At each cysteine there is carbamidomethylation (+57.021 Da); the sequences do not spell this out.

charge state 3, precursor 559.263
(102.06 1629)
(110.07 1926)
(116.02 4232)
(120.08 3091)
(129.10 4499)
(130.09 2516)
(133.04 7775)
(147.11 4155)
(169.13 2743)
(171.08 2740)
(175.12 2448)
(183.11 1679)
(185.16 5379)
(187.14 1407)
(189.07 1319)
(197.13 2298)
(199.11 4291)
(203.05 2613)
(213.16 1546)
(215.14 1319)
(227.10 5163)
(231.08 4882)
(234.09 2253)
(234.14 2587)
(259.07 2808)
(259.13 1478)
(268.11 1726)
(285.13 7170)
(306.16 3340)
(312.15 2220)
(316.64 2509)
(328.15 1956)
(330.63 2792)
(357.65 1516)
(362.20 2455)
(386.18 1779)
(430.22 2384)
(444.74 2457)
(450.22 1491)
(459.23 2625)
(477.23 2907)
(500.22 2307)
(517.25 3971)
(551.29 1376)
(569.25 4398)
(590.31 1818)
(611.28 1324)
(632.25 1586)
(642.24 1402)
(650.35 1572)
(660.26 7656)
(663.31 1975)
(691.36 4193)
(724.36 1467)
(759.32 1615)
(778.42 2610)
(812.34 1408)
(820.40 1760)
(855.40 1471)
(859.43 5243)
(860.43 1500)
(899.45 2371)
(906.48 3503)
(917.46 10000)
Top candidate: FHTNCVPETLDNTK
Estimated confidence: 0.99
Alternatives: none in contention
Elemental formula: C71H110N20O25S | Monoisotopic mass: 1674.7672 Da | Bonds covered: 11 of 13 | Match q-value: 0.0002 | Protein match: Uncharacterized protein (LOC106570873, A0ABM3CXL7) | Residues the ladder does not order: F1-H2, N12-T13
Peak annotations: 102.06 [imm E], 110.07 [imm H], 120.08 [imm F], 129.10 [y1-H2O], 130.09 [y1-NH3], 133.04 [imm C(cam)], 147.11 [y1], 285.13 [b2], 328.15 [internal-PET], 330.63 [b5++], 362.20 [y3], 386.18 [b3], 450.22 [y8-H2O++], 459.23 [y8++], 477.23 [y4], 500.22 [b4], 590.31 [y5], 642.24 [b5-H2O], 660.26 [b5], 691.36 [y6], 759.32 [b6], 820.40 [y7], 899.45 [y8-H2O], 917.46 [y8]

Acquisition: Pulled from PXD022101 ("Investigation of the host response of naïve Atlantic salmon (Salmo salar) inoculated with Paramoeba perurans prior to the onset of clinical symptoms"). Sample source (organism): Salmo salar. Recorded for this sample: material: blood serum. The protein sample was treated with trypsin for digestion. Measured on Q Exactive (HCD).